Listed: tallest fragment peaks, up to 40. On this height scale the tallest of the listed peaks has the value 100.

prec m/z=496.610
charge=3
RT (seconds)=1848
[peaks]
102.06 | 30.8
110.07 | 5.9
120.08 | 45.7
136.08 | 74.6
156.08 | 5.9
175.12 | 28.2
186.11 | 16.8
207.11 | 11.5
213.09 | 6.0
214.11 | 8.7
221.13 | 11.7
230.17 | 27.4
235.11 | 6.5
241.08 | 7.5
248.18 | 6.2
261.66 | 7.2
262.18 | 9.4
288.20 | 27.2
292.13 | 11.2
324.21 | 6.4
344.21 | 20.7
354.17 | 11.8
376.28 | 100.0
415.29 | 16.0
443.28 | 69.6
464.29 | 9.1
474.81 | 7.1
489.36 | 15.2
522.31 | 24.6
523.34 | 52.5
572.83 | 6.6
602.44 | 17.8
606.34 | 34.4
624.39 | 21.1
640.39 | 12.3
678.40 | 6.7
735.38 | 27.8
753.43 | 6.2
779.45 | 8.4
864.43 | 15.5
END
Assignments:
- 376.28: y1
- 523.34: y2
- 262.18: y2^2
- 624.39: y3
- 753.43: y4
- 344.21: b1
- 443.28: b2
- 606.34: b3
- 735.38: b4
- 864.43: b5
- 415.29: a2
- 102.06: imm(E)
- 120.08: imm(F)
- 136.08: imm(Y)
- 230.17: cleaved tag
Likeliest peptide: [TMT6plex]-NVYEETFK[TMT6plex] (confident, 99%)
Mods: a TMT 6/10/11-plex tag on the N-terminus and a TMT 6/10/11-plex tag on K8 | Intensity explained: 66% | Cleavages seen: 7 of 7 | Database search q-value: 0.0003

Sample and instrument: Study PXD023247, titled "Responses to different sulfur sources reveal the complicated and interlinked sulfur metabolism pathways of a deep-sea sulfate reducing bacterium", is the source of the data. The analysed material came from Oceanidesulfovibrio marinus. The sample: run type: fraction series; strain: CS1; material: cells. The proteins had been digested by trypsin. Instrument and fragmentation method: Q Exactive Plus, HCD.